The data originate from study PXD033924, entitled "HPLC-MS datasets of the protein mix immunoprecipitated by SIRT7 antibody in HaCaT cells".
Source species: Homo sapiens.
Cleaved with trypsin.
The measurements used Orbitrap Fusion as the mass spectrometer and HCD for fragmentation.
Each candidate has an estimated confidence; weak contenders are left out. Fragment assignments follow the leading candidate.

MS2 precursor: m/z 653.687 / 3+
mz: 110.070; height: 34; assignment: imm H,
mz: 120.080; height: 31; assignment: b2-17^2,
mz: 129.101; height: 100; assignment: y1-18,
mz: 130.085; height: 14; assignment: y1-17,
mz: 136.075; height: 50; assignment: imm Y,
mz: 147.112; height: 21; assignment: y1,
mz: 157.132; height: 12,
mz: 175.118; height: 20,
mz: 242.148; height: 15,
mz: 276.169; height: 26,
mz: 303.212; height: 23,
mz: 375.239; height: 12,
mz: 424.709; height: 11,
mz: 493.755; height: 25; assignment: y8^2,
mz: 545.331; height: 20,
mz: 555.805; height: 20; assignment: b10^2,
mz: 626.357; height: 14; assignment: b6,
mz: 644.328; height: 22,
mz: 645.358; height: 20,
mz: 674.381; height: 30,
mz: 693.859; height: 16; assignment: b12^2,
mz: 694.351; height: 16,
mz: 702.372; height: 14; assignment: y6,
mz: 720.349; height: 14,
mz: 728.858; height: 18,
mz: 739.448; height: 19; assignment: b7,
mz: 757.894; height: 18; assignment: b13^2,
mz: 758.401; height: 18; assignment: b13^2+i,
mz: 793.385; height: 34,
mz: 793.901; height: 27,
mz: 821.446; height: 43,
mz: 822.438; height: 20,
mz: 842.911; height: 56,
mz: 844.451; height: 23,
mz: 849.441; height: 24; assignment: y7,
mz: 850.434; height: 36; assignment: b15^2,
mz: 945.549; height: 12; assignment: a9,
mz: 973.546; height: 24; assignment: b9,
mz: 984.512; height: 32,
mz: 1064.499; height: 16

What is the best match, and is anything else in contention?
* RVPATTLYAHFEQANIK, 0.99

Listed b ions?
b6, b7, b9, b10, b12, b13 and b15.

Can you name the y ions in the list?
y1, y6, y7 and y8.

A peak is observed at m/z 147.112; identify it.
That's y1 at m/z 147.112, in other words the last residue (K), charge 1+.

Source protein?
Nucleoporin p54 (NUP54, Q7Z3B4), residues 255 to 271.